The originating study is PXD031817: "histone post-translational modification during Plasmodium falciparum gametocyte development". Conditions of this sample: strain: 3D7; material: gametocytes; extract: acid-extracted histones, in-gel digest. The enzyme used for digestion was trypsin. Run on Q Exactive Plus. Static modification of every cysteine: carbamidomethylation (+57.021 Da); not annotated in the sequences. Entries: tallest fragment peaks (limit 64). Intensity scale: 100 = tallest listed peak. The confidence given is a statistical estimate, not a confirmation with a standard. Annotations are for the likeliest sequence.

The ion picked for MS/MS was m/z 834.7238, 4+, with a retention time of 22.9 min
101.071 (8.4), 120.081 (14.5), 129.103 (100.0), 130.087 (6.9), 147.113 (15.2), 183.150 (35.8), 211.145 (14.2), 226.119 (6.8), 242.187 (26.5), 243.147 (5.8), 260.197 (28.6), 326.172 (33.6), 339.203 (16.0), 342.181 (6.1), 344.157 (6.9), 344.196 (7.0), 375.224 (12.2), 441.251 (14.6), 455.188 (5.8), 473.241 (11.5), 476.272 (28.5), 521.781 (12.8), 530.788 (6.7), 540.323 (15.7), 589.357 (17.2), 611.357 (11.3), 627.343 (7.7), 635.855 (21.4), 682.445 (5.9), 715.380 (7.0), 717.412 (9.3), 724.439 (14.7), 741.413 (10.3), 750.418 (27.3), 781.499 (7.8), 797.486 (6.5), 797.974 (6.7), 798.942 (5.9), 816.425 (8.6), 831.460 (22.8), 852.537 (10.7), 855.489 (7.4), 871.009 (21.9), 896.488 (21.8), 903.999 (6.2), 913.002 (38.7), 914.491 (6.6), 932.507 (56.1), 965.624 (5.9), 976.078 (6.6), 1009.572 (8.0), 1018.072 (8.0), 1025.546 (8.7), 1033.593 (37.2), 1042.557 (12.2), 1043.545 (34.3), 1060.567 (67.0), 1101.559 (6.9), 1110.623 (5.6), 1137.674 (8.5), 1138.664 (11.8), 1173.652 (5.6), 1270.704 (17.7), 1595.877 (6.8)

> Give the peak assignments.
y1 +K = 147.113, y2 +L = 260.197, y3 +D = 375.224, y4 +T = 476.272, y5 +I = 589.357, y6 +Q = 717.412, y7 +N = 831.460, y8 +T = 932.507, y9 +Q = 1060.567, y9^2 = 530.788, y10 +I = 1173.652, y11 +P = 1270.704, y11^2 = 635.855, y14 +PLD = 1595.877, b2 +LK = 242.187, b7 = 781.499, b8 +A = 852.537, b9 +L = 965.624, b11 +GD = 1137.674, b16^2 = 871.009, b18^2 +PL = 976.078, b19^2 +D = 1033.593, b21^2 +PI = 1138.664, y1-H2O = 129.103, y1-NH3 = 130.087, y8-H2O = 914.491, y9-H2O = 1042.557, y9-H2O^2 = 521.781, y11-NH3^2 = 627.343, internal PL-CO = 183.150, internal PL = 211.145, internal NK = 243.147, internal PLD = 326.172, internal PIQ = 339.203, internal PPF = 342.181, internal QTN = 344.157, internal PFV = 344.196, internal PPFV = 441.251, internal FPLD = 473.241, internal PPFVV = 540.323, internal PPFVVA = 611.357, imm. Q = 101.071, imm. F = 120.081

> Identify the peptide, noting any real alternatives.
LKPPFVVALGDLTNKFPLDPIQTNQITDLK, probability 99%

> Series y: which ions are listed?
y1, y2, y3, y4, y5, y6, y7, y8, y9, y10, y11 and y14.

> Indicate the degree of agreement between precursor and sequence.
The calculated m/z is 834.7208, so the error is +3.6 ppm.